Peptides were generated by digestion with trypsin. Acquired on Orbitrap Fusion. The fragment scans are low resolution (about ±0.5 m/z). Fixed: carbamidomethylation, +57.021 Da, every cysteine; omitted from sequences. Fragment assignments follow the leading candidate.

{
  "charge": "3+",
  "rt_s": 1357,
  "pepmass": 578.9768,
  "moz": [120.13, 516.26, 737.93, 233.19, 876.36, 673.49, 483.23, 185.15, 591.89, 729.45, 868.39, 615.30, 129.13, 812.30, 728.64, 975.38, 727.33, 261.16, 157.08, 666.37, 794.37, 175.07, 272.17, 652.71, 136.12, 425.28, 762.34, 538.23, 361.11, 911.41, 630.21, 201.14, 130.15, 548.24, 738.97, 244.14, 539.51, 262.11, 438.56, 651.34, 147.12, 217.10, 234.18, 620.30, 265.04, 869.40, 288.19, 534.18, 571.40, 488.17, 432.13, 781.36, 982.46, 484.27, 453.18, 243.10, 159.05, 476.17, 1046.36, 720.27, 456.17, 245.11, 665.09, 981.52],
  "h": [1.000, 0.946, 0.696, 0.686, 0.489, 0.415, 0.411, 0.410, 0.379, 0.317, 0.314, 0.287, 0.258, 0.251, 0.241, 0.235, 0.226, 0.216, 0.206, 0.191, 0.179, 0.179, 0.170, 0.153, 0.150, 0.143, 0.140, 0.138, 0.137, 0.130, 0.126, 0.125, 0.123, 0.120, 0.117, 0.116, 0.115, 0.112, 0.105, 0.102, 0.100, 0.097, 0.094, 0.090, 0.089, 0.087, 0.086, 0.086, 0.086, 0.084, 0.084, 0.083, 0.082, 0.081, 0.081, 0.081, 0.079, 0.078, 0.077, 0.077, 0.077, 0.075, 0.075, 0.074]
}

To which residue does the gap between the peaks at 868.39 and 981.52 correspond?
The gap equals 113.13 and corresponds to leucine or isoleucine (L/I), which has a residue mass of 113.08.

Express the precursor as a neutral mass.
1733.909 Da, which is the difference m/z − 1.00728 multiplied by 3.

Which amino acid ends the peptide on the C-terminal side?
Arginine (R).

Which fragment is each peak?
y1 +R 175.07
y2 +L 288.19
y3 +H 425.28
y4 +L 538.23
y5 +K 666.37
y6 +D 781.36
y7 +S 868.39
y8 +L 981.52
y9++ +N 548.24
y10++ +S 591.89
y11++ +Y 673.49
y12++ +E 737.93
y13++ +L 794.37
b2 +FL 261.16
b12+++ 483.23
y1-H2O 157.08
b2-H2O 243.10
a2 233.19
imm F 120.13
imm Y 136.12
y7 iso1 869.40

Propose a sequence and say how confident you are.
FLEYSNLSDKLHLR (99%)

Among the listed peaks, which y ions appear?
y1, y2, y3, y4, y5, y6, y7, y8, y9, y10, y11, y12 and y13.